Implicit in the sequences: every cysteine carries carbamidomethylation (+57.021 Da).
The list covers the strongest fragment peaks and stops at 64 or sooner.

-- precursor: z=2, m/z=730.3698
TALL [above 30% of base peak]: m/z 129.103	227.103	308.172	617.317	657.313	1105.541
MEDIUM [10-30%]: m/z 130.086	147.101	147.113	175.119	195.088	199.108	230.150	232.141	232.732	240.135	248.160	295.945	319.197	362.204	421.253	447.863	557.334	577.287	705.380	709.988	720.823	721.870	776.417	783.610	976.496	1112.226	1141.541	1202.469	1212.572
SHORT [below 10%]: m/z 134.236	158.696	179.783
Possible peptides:
1) PEKEEAAKEEATK - 0.99
Mods: none
Mass error: +3.3 ppm
Matched intensity: 58%
Cleavages seen: 9 of 12
Source protein: Cell cycle and apoptosis regulator protein 2 (CCAR2, Q8N163)
Ions assigned: {"y1": 147.11, "y2": 248.16, "y3": 319.20, "y5": 577.29, "y6": 705.38, "y7": 776.42, "y9": 976.50, "y10": 1105.54, "y11++": 617.32, "b2": 227.10, "b10": 1141.54, "b11": 1212.57, "b12++": 657.31, "y1-H2O": 129.10, "y1-NH3": 130.09, "y2-H2O": 230.15, "a2": 199.11}

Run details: Sample organism: Homo sapiens. Fragmentation: HCD.